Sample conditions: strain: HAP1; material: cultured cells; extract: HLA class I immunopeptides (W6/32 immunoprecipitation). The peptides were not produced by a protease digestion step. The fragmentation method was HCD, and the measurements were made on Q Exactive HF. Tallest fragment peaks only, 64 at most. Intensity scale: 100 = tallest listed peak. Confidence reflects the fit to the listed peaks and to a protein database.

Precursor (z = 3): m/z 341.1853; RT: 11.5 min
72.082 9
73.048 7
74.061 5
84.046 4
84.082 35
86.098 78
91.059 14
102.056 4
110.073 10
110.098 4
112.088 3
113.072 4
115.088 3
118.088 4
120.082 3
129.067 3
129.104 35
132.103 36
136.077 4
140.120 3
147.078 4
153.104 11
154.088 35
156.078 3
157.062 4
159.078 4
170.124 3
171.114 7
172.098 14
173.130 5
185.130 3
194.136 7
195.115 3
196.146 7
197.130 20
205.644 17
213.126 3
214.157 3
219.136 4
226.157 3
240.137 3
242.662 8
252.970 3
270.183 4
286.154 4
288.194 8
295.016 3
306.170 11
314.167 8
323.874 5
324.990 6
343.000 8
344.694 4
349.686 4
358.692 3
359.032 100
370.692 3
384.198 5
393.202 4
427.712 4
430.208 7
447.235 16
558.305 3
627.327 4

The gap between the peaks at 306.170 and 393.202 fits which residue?
Observed 87.032, residue mass 87.032, matched to serine (S).

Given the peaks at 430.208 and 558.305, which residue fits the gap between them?
The difference is 128.097, which corresponds to lysine (K), residue mass 128.095.

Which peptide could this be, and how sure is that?
RESGKASSSL
Certainty: near certain, 99%
Close rivals: nothing close

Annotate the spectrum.
132.103 → y1
219.136 → y2
306.170 → y3
393.202 → y4
286.154 → b2
430.208 → b4
558.305 → b5
358.692 → b7(2+)
349.686 → b7-18(2+)
84.046 → imm E-18
84.082 → imm K-17
86.098 → imm L/I
102.056 → imm E
112.088 → imm R-17

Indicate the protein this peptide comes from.
Protein kinase C iota type (PRKCI, P41743), residues 240 to 249.

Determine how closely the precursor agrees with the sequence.
That is an error of +13.8 ppm, since the calculated m/z is 341.1806.

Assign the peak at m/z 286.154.
Ion b2 is the peak at m/z 286.154: the first 2 residues (RE), charge 1+.